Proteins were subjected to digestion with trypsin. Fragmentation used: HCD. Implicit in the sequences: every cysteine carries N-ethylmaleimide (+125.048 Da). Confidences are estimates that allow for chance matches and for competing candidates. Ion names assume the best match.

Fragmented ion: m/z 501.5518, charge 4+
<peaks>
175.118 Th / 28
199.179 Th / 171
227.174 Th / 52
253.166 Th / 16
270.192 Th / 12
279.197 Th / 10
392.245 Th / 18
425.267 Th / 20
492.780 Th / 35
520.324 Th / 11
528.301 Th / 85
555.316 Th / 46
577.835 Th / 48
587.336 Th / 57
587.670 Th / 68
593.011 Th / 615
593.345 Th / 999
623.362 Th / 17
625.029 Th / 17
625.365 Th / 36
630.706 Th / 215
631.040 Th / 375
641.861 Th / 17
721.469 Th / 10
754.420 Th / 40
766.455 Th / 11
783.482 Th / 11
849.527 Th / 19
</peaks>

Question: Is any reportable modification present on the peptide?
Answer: None.

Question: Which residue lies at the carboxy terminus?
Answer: Arginine, i.e. R.

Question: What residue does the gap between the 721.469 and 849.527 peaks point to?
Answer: The match is glutamine (Q): gap 128.058, residue mass 128.059.

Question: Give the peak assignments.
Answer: 175.118: y1 | 279.197: y4(2+) | 783.482: y6 | 392.245: y6(2+) | 492.780: y8(2+) | 528.301: y9(2+) | 577.835: y10(2+) | 641.861: y11(2+) | 754.420: y13(2+) | 555.316: y14(3+) | 593.011: y15(3+) | 630.706: y16(3+) | 227.174: b2 | 721.469: b6 | 849.527: b7 | 425.267: b7(2+) | 766.455: y6-NH3 | 199.179: a2 | 270.192: internal LR | 593.345: y15(3+) M+1 | 631.040: y16(3+) M+1

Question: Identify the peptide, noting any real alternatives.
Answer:
1. LLLRPQQVANSPEIIRR | almost certain

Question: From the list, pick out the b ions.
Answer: b2, b6 and b7.

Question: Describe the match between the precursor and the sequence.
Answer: Error -0.9 ppm vs. calculated m/z 501.5523.

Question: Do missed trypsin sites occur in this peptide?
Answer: The sequence shows 1: after R16.

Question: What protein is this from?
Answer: Acetyl-CoA hydrolase (AAT19DRAFT_13797, A0A2T0A9S8, Rhodotorula toruloides), residues 359 to 375; it is shared, with other genes numbering 2.